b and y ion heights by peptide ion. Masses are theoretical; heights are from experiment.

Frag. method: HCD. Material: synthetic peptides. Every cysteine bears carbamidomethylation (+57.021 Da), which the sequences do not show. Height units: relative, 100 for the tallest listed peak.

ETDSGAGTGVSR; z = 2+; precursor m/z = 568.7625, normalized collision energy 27
mass=175.12; intensity=3.5; label=y1
mass=231.10; intensity=13.0; label=b2
mass=262.15; intensity=20.0; label=y2
mass=346.12; intensity=5.0; label=b3
mass=352.69; intensity=1.1; label=y8++
mass=361.22; intensity=4.6; label=y3
mass=396.20; intensity=4.1; label=y9++
mass=418.24; intensity=29.3; label=y4
mass=433.16; intensity=3.5; label=b4
mass=453.72; intensity=2.5; label=y10++
mass=490.18; intensity=2.6; label=b5
mass=504.24; intensity=3.4; label=y11++
mass=519.29; intensity=17.7; label=y5
mass=561.22; intensity=4.7; label=b6
mass=576.31; intensity=100.0; label=y6
mass=618.24; intensity=1.1; label=b7
mass=647.35; intensity=36.6; label=y7
mass=704.37; intensity=59.1; label=y8
mass=719.28; intensity=1.2; label=b8
mass=791.40; intensity=32.2; label=y9
mass=875.37; intensity=1.0; label=b10
mass=906.43; intensity=45.5; label=y10
mass=1007.48; intensity=2.6; label=y11

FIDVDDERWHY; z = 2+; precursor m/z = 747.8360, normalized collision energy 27
mass=182.08; intensity=5.5; label=y1
mass=261.16; intensity=29.5; label=b2
mass=319.14; intensity=20.4; label=y2
mass=376.19; intensity=48.5; label=b3
mass=475.26; intensity=2.6; label=b4
mass=505.22; intensity=3.2; label=y3
mass=560.25; intensity=17.3; label=y8++
mass=590.28; intensity=5.8; label=b5
mass=617.76; intensity=34.9; label=y9++
mass=657.30; intensity=29.5; label=b10++
mass=661.32; intensity=8.6; label=y4
mass=674.30; intensity=22.2; label=y10++
mass=705.31; intensity=3.9; label=b6
mass=790.36; intensity=24.5; label=y5
mass=905.39; intensity=21.7; label=y6
mass=990.45; intensity=8.5; label=b8
mass=1020.42; intensity=47.8; label=y7
mass=1119.49; intensity=22.7; label=y8
mass=1176.53; intensity=15.3; label=b9
mass=1234.51; intensity=100.0; label=y9
mass=1313.59; intensity=3.0; label=b10
mass=1347.60; intensity=5.7; label=y10

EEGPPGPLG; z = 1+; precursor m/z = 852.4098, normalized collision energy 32
mass=189.12; intensity=1.0; label=y2
mass=259.09; intensity=1.0; label=b2
mass=286.18; intensity=24.0; label=y3
mass=316.11; intensity=3.0; label=b3
mass=343.20; intensity=4.6; label=y4
mass=413.17; intensity=2.9; label=b4
mass=440.25; intensity=43.2; label=y5
mass=510.22; intensity=3.6; label=b5
mass=537.30; intensity=100.0; label=y6
mass=567.24; intensity=7.4; label=b6
mass=594.32; intensity=32.5; label=y7
mass=664.29; intensity=1.5; label=b7
mass=777.38; intensity=4.3; label=b8

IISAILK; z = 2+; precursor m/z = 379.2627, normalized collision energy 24
mass=147.11; intensity=3.7; label=y1
mass=227.18; intensity=15.3; label=b2
mass=260.20; intensity=13.0; label=y2
mass=266.18; intensity=0.1; label=y5++
mass=314.21; intensity=0.8; label=b3
mass=322.72; intensity=0.9; label=y6++
mass=373.28; intensity=3.6; label=y3
mass=385.24; intensity=7.7; label=b4
mass=444.32; intensity=3.0; label=y4
mass=498.33; intensity=1.3; label=b5
mass=531.35; intensity=100.0; label=y5
mass=644.43; intensity=31.7; label=y6

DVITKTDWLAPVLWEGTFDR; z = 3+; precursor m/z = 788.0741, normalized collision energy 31
mass=175.12; intensity=24.3; label=y1
mass=215.10; intensity=20.6; label=b2
mass=290.15; intensity=2.6; label=y2
mass=328.19; intensity=6.6; label=b3
mass=429.23; intensity=7.1; label=b4
mass=437.21; intensity=6.0; label=y3
mass=455.71; intensity=4.4; label=y7++
mass=480.25; intensity=2.3; label=b8++
mass=512.25; intensity=2.8; label=y8++
mass=536.79; intensity=7.8; label=b9++
mass=538.26; intensity=10.2; label=y4
mass=557.33; intensity=3.1; label=b5
mass=572.31; intensity=9.1; label=b10++
mass=595.28; intensity=67.5; label=y5
mass=610.31; intensity=52.3; label=y10++
mass=620.83; intensity=10.0; label=b11++
mass=645.83; intensity=7.6; label=y11++
mass=658.38; intensity=2.5; label=b6
mass=670.37; intensity=2.6; label=b12++
mass=724.33; intensity=57.3; label=y6
mass=773.40; intensity=10.7; label=b7
mass=910.41; intensity=100.0; label=y7
mass=959.48; intensity=26.4; label=b8
mass=1023.49; intensity=65.1; label=y8
mass=1072.57; intensity=12.6; label=b9
mass=1094.55; intensity=4.2; label=b19++
mass=1122.56; intensity=13.5; label=y9
mass=1143.60; intensity=38.7; label=b10
mass=1219.61; intensity=73.5; label=y10
mass=1290.65; intensity=8.3; label=y11
mass=1339.73; intensity=8.1; label=b12
mass=1452.81; intensity=5.3; label=b13

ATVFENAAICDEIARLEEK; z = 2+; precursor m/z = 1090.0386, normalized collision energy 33
mass=147.11; intensity=6.3; label=y1
mass=173.09; intensity=14.9; label=b2
mass=272.16; intensity=15.9; label=b3
mass=276.16; intensity=16.1; label=y2
mass=405.20; intensity=5.4; label=y3
mass=419.23; intensity=10.5; label=b4
mass=518.28; intensity=10.7; label=y4
mass=548.27; intensity=8.9; label=b5
mass=662.31; intensity=8.7; label=b6
mass=674.38; intensity=20.2; label=y5
mass=688.35; intensity=12.1; label=y11++
mass=723.87; intensity=4.6; label=y12++
mass=733.35; intensity=27.2; label=b7
mass=745.42; intensity=25.9; label=y6
mass=759.39; intensity=13.2; label=y13++
mass=804.39; intensity=10.7; label=b8
mass=816.41; intensity=17.7; label=y14++
mass=880.93; intensity=11.9; label=y15++
mass=917.47; intensity=2.4; label=b9
mass=954.46; intensity=34.0; label=y16++
mass=987.55; intensity=39.6; label=y8
mass=1004.00; intensity=10.0; label=y17++
mass=1054.52; intensity=4.8; label=y18++
mass=1102.57; intensity=24.0; label=y9
mass=1262.60; intensity=100.0; label=y10
mass=1375.69; intensity=56.0; label=y11
mass=1446.73; intensity=60.1; label=y12
mass=1517.76; intensity=26.0; label=y13
mass=1631.81; intensity=19.3; label=y14
mass=1760.85; intensity=8.7; label=y15
mass=1907.92; intensity=1.8; label=y16

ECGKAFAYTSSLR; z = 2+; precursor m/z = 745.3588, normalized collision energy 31
mass=175.12; intensity=13.9; label=y1
mass=288.20; intensity=2.2; label=y2
mass=290.08; intensity=17.8; label=b2
mass=347.10; intensity=5.9; label=b3
mass=347.15; intensity=0.7; label=b6++
mass=375.24; intensity=4.1; label=y3
mass=462.27; intensity=8.7; label=y4
mass=475.20; intensity=5.7; label=b4
mass=546.23; intensity=17.9; label=b5
mass=563.31; intensity=20.5; label=y5
mass=572.31; intensity=8.9; label=y10++
mass=600.82; intensity=13.4; label=y11++
mass=680.84; intensity=20.4; label=y12++
mass=693.30; intensity=7.6; label=b6
mass=726.38; intensity=39.6; label=y6
mass=764.34; intensity=3.5; label=b7
mass=797.42; intensity=58.5; label=y7
mass=944.48; intensity=85.7; label=y8
mass=1015.52; intensity=100.0; label=y9
mass=1115.48; intensity=0.8; label=b10
mass=1143.62; intensity=7.3; label=y10
mass=1200.64; intensity=23.5; label=y11